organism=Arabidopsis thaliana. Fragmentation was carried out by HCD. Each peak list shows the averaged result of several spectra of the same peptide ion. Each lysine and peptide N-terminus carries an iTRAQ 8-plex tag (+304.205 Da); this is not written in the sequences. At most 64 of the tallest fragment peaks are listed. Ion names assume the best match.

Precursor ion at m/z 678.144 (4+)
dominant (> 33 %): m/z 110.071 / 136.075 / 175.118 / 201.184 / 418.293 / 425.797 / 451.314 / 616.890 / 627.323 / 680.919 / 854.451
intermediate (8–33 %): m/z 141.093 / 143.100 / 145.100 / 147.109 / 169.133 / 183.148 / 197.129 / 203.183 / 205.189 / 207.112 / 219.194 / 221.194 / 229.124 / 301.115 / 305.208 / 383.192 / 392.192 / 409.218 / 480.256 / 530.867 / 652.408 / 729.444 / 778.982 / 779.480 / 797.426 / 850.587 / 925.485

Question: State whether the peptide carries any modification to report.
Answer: No reportable modification.

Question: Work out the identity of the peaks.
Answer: 175.118 = y1, 409.218 = y3, 480.256 = y4, 627.323 = y5, 797.426 = y7, 854.451 = y8, 925.485 = y9, 418.293 = b1, 850.587 = b2, 425.797 = b2++, 530.867 = b4++, 616.890 = b6++, 652.408 = b7++, 680.919 = b8++, 729.444 = b9++, 778.982 = b10++, 229.124 = y2-NH3, 392.192 = y3-NH3, 169.133 = PV-CO internal, 197.129 = PV internal, 301.115 = GDAG internal, 383.192 = PIGD internal, 136.075 = imm. Y, 305.208 = tag ion, 779.480 = b10++ isotope

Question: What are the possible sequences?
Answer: LKPIGDAGPVIDAGGIFAYAR
Match confidence: 85%
Not ruled out: LKPLGDAGPVIDAGGIFAYAR (10%)
I/L variants: identical fragment masses.

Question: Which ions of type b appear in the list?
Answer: b1, b2, b4, b6, b7, b8, b9 and b10.

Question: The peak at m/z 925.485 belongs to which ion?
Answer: The peak at m/z 925.485 comes from y9, that is, the last 9 residues (AGGIFAYAR), charge 1+.